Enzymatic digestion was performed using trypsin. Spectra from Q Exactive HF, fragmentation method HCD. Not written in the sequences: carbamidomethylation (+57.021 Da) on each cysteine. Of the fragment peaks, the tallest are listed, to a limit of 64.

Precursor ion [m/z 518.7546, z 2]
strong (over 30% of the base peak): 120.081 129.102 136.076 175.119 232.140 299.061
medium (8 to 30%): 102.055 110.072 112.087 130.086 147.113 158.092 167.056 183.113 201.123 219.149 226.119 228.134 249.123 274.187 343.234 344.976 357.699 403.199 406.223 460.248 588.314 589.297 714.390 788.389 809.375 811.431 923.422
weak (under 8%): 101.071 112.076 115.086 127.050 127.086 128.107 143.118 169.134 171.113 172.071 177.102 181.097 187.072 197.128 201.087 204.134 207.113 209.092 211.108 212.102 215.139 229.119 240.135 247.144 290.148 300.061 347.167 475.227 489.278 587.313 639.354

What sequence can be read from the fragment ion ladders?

The precursor appears at m/z 518.7546 with charge 2+; its neutral mass is 1035.495 Da.

y series, reading in from the C-terminus, initial value water plus a proton (19.018):
y1 175.119: +156.101 = R
y2 232.140: +57.021 = G
y3 347.167: +115.027 = D
y4 460.248: +113.081 = L/I
y5 589.297: +129.049 = E
y7 809.375: +220.078 = a mass that would fit G + Y
y8 923.422: +114.047 = N
From the final y ion to the whole peptide (MH+): 113.08 = L/I

What the steps support is LN[220.078 Da]ELDGR; they leave the rest open. Read L as L or I.

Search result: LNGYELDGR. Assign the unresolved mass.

GY weighs 220.085, for the gap of 220.078.
Peptide mass: 1035.499 Da (calculated).

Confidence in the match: 99%
Matched peaks:
102.055 → imm(E)
112.087 → imm(R-NH3)
136.076 → imm(Y)
158.092 → y1-NH3+
175.119 → y1+
211.108 → b2-NH3+
228.134 → b2+
232.140 → y2+
347.167 → y3+
460.248 → y4+
589.297 → y5+
809.375 → y7+
923.422 → y8+